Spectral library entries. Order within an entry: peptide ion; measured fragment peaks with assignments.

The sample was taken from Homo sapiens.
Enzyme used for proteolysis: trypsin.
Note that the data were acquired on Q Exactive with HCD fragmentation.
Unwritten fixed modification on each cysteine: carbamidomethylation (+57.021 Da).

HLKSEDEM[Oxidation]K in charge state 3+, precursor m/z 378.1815
102.055 / 152 = imm. E
110.071 / 999 = imm. H
115.087 / 140
129.102 / 993 = y1-H2O
130.086 / 214 = y1-NH3
133.097 / 35
147.112 / 196 = y1
148.060 / 38
159.076 / 82
175.118 / 80
184.108 / 34
185.091 / 34
195.112 / 58
202.118 / 280
208.850 / 66
209.133 / 36
212.139 / 35
219.645 / 50
220.129 / 177
223.155 / 304 = a2
224.636 / 77 = b4-H2O²⁺
230.150 / 192 = y2-CH4SO
231.644 / 60
233.642 / 90 = b4²⁺
246.108 / 54
251.150 / 443 = b2
266.155 / 66
284.165 / 84
291.680 / 100
294.147 / 108 = y2
298.163 / 59 = b5²⁺
313.506 / 38
336.639 / 73
337.501 / 287
341.181 / 124
350.845 / 326
352.830 / 73
355.677 / 180 = b6²⁺
356.848 / 561 = precursor-CH4SO³⁺
358.834 / 169
360.187 / 76
372.176 / 81 = precursor-H2O³⁺
387.197 / 61
405.180 / 35 = y3-H2O
406.200 / 153
411.191 / 35 = b7-H2O²⁺
420.196 / 133 = b7²⁺
431.260 / 58
445.295 / 65
456.209 / 34
461.716 / 172
470.721 / 125
474.218 / 149 = y4-CH4SO
502.720 / 70
538.219 / 139 = y4
594.322 / 67
595.318 / 77 = b5
603.261 / 35 = y5-CH4SO
672.282 / 39
690.291 / 118 = y6-CH4SO
692.331 / 34 = b6-H2O
710.344 / 35 = b6
754.288 / 84 = y6
839.384 / 74 = b7
Probability correct: 99%

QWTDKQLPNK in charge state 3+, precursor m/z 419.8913
101.071 / 145 = a1
102.055 / 56
110.071 / 153
120.081 / 125
129.102 / 999 = y1-H2O
130.065 / 321
130.086 / 203 = y1-NH3
132.081 / 81
136.075 / 124
147.113 / 260 = y1
159.091 / 95 = imm. W
175.119 / 112
179.608 / 45 = y3²⁺
183.055 / 86
187.086 / 61
195.113 / 63
197.128 / 75
209.092 / 55
212.103 / 233 = internal PN
213.087 / 57
226.118 / 165
226.155 / 61
230.114 / 58
244.129 / 144 = y2-NH3
246.156 / 73
261.155 / 229 = y2
269.139 / 108
270.123 / 324
280.109 / 64
287.150 / 49 = a2
297.134 / 112 = b2-H2O
298.118 / 111 = b2-NH3
323.171 / 87
323.207 / 70
340.198 / 58 = y3-H2O
341.182 / 126 = y3-NH3
358.208 / 789 = y3
364.226 / 54 = y6²⁺
376.179 / 94
376.672 / 46
385.185 / 52 = b6-H2O²⁺
386.212 / 46
388.222 / 52
398.182 / 58 = b3-H2O
414.222 / 49
421.739 / 57 = y7²⁺
427.728 / 49
441.726 / 51 = b7-H2O²⁺
463.750 / 52 = y8-NH3²⁺
471.292 / 198 = y4
472.262 / 118 = y8²⁺
473.233 / 67 = internal TDKQ
473.307 / 57
513.208 / 209 = b4-H2O
582.324 / 112 = y5-NH3
586.319 / 56
599.351 / 71 = y5
608.313 / 48
641.302 / 101 = b5-H2O
642.293 / 43 = b5-NH3
659.314 / 114 = b5
752.334 / 116
770.345 / 129 = b6-NH3
905.445 / 49
Probability correct: 99%

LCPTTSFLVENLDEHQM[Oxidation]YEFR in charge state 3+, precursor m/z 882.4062
120.081 / 149 = imm. F
131.118 / 999
147.113 / 73
157.133 / 210
171.113 / 191
175.119 / 117 = y1
181.097 / 116
199.108 / 151
215.139 / 99
243.134 / 211
246.127 / 301 = a2
257.095 / 314
274.122 / 609 = b2
282.145 / 208 = internal PTT-H2O
300.155 / 82 = internal PTT
318.145 / 76
322.187 / 246 = y2
348.191 / 77 = internal SFL
369.177 / 106
387.187 / 84 = internal PTTS
451.229 / 80 = y3
498.233 / 88
506.261 / 93
516.245 / 123
534.255 / 117 = internal PTTSF
614.292 / 97 = y4
619.344 / 87
629.328 / 97
647.339 / 176 = internal PTTSFL
697.330 / 89 = y5-CH4SO
746.408 / 71
749.323 / 77 = y11²⁺
761.323 / 85 = y5
813.844 / 123 = y12²⁺
825.387 / 98 = y6-CH4SO
831.377 / 70 = y13-CH4SO²⁺
863.378 / 173 = y13²⁺
887.921 / 72 = y14-CH4SO²⁺
889.385 / 138 = y6
919.920 / 168 = y14²⁺
962.448 / 134 = y7-CH4SO
978.484 / 94
993.454 / 76 = y15²⁺
1004.971 / 73 = y16-CH4SO²⁺
1015.541 / 76
1026.445 / 138 = y7
1036.972 / 115 = y16²⁺
1055.497 / 86 = y17-CH4SO²⁺
1079.540 / 201
1087.494 / 129 = y17²⁺
1091.489 / 125 = y8-CH4SO
1138.019 / 79 = y18²⁺
1154.546 / 215 = y19-CH4SO²⁺
1155.531 / 123
1178.037 / 84 = y19-NH3²⁺
1186.546 / 241 = y19²⁺
1206.516 / 133 = y9-CH4SO
1270.513 / 157 = y9
1433.642 / 98 = y11-CH4SO
1497.640 / 112 = y11
1562.687 / 148 = y12-CH4SO
1626.686 / 160 = y12
1661.754 / 102 = y13-CH4SO
1725.753 / 94 = y13
Probability correct: 99%

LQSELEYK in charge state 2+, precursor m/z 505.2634
101.071 / 44 = imm. Q
102.055 / 103 = imm. E
110.071 / 88
120.081 / 44
129.066 / 41
129.102 / 523 = y1-H2O
130.086 / 144 = y1-NH3
131.118 / 512
136.075 / 287 = imm. Y
147.112 / 302 = y1
171.076 / 40
175.119 / 92
183.076 / 43
183.149 / 39
185.165 / 41
189.087 / 105 = internal SE-CO
197.128 / 328
199.071 / 34 = internal SE-H2O
208.096 / 130
214.155 / 39 = a2
215.139 / 217 = internal EL-CO
217.082 / 182 = internal SE
225.123 / 305 = b2-NH3
230.150 / 50
231.061 / 37
242.149 / 248 = b2
243.133 / 159 = internal EL
245.077 / 62
249.159 / 138
292.165 / 66 = y2-H2O
294.147 / 125
305.164 / 38
310.176 / 616 = y2
312.155 / 38 = b3-NH3
328.113 / 38
330.165 / 172 = internal SEL
359.239 / 48
360.104 / 58
407.232 / 59
413.203 / 35
421.207 / 161 = y3-H2O
431.212 / 40
439.218 / 129 = y3
441.196 / 93 = b4-NH3
459.208 / 175 = internal SELE
488.281 / 76
518.263 / 37
536.273 / 57
552.302 / 228 = y4
569.255 / 43
570.240 / 55
651.301 / 60
680.335 / 35
681.346 / 76 = y5
698.346 / 145
702.330 / 130
716.354 / 41
766.326 / 96
768.375 / 999 = y6
782.383 / 33
861.399 / 43
878.423 / 80 = y7-H2O
879.408 / 352 = y7-NH3
896.432 / 166 = y7
Probability correct: 99%